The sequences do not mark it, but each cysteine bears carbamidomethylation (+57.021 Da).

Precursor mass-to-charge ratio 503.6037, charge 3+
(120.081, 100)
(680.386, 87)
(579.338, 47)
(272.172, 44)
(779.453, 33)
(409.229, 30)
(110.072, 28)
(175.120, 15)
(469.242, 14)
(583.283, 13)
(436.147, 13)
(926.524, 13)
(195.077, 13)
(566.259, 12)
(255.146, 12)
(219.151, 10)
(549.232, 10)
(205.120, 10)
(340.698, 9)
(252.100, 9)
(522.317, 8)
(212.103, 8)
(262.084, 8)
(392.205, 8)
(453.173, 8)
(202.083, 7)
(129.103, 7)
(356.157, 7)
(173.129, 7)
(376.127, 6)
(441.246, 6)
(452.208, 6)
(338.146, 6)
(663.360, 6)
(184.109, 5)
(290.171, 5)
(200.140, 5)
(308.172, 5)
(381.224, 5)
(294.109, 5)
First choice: NPGSNLFVTGIHPR
Est. probability: 99%
Calculated mass: 1507.7896 Da; Mass error: -0.2 ppm; Matched intensity: 87%; Bond coverage: 10 of 13; Species: Neurospora crassa; Observed mass: 1507.789 Da
Annotated peaks: 175.120 is y1; 272.172 is y2; 409.229 is y3; 205.120 is y3^2; 522.317 is y4; 579.338 is y5; 290.171 is y5^2; 680.386 is y6; 340.698 is y6^2; 779.453 is y7; 926.524 is y8; 212.103 is b2; 356.157 is b4; 583.283 is b6; 255.146 is y2-NH3; 392.205 is y3-NH3; 663.360 is y6-NH3; 381.224 is y7-H2O^2; 195.077 is b2-NH3; 252.100 is b3-NH3; 338.146 is b4-H2O; 453.173 is b5-NH3; 566.259 is b6-NH3; 184.109 is a2; 202.083 is SN internal; 308.172 is GIH internal; 469.242 is PGSNL internal; 110.072 is imm H; 120.081 is imm F

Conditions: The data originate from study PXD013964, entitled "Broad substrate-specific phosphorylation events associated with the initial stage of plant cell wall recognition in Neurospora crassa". The specimen is from Neurospora crassa. Conditions of this sample: strain: FGSC 2489; genotype: wild type; medium: Vogel's salts, pre-grown on 2% sucrose; treatment: D-xylose; dose: 2 mM; time: 2 minute. Proteolytic enzyme: trypsin. The experiment used Q Exactive as its mass spectrometer.